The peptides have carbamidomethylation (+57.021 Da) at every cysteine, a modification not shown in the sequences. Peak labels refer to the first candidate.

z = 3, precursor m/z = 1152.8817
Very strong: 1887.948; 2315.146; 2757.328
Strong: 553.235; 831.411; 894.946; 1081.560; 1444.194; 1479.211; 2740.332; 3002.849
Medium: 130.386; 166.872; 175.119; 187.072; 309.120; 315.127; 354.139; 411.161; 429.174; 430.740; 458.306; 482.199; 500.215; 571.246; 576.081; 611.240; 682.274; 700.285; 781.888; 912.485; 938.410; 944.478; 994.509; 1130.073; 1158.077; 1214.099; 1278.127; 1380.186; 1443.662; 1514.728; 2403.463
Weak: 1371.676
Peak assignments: 175.119 -> y1; 458.306 -> y4; 831.411 -> y7; 1081.560 -> y9; 894.946 -> y15^2; 1887.948 -> y16; 944.478 -> y16^2; 2315.146 -> y21; 1158.077 -> y21^2; 2757.328 -> y25; 1479.211 -> y27^2; 1514.728 -> y28^2; 429.174 -> b6; 500.215 -> b7; 571.246 -> b8; 700.285 -> b9; 912.485 -> y16-64^2; 2740.332 -> y25-17; 411.161 -> b6-18; 482.199 -> b7-18; 553.235 -> b8-18; 682.274 -> b9-18; 187.072 -> GE internal; 315.127 -> GEQ internal
What it could be: {"GAGGGEAAEGEQQGGDVVVNLGM[Oxidation]IYHLEEDALVR": "90%"}
PTMs: oxidation on M23; Molecular formula: C145H230N42O54S; Precursor mass error: -0.9 ppm; Cleavages seen: 11 of 33; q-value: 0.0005; From protein: GH26960p (Porin2, Q9VKP2); Protein positions: 211-244; Taxon: Drosophila melanogaster; Residues the ladder does not order: G1-E6, G10-Q13, G14-V18, N20-Y25, H26-L27, E28-D30, A31-V33

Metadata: Taxon: Drosophila melanogaster. The sample: strain: w1118; material: sperm from seminal vesicles; time: 7 days old; medium: cornmeal medium. Protease: trypsin. Tandem mass spectra were obtained on Q Exactive.